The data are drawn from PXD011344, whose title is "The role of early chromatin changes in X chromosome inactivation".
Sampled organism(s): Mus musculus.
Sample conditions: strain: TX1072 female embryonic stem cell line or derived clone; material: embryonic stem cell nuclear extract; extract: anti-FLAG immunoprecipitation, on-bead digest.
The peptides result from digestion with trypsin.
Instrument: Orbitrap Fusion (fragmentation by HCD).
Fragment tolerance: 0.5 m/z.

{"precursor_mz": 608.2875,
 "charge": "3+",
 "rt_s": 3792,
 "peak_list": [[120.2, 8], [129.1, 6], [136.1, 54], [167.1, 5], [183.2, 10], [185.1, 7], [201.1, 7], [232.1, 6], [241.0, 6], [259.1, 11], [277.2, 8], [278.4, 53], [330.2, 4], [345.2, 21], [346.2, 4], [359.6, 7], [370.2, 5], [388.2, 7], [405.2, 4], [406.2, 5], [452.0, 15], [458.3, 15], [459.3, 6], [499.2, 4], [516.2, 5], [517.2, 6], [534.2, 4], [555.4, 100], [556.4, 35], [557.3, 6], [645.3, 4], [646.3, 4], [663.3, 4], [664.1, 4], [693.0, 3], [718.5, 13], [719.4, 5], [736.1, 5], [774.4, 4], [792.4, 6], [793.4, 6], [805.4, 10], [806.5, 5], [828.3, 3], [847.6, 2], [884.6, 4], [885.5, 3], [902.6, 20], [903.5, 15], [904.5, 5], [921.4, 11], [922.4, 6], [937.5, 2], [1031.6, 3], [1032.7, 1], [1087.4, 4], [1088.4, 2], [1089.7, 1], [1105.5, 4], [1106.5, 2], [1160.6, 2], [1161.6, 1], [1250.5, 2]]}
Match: GAFEEEEEPSYPILGR
Conf.: 0.99
Chemical formula: C81H119N19O29
Precursor mass error: -0.8 ppm
Matched intensity: 75%
From protein: Supervillin (Svil, Q8K4L3)
Taxon: Mus musculus
Precursor neutral mass: 1821.841 Da
Order not fixed by the main ion series: G1-A2, F3-E4, G15-R16
Peaks accounted for:
y2: 232.1
y3: 345.2
y4: 458.3
y5: 555.4
y5++: 278.4
y6: 718.5
y7: 805.4
y8: 902.6
y8++: 452.0
y9: 1031.6
y10: 1160.6
b2: 129.1
b4: 405.2
b5: 534.2
b6: 663.3
b7: 792.4
b8: 921.4
b10: 1105.5
y8-H2O: 884.6
b10-H2O: 1087.4
b11-H2O: 1250.5
immonium F: 120.2
immonium Y: 136.1
y4 isotope: 459.3
y5 isotope: 556.4
y6 isotope: 719.4
y7 isotope: 806.5
y8 isotope: 903.5
b8 isotope: 922.4
y9 isotope: 1032.7
b10-H2O isotope: 1088.4
b10 isotope: 1106.5
y10 isotope: 1161.6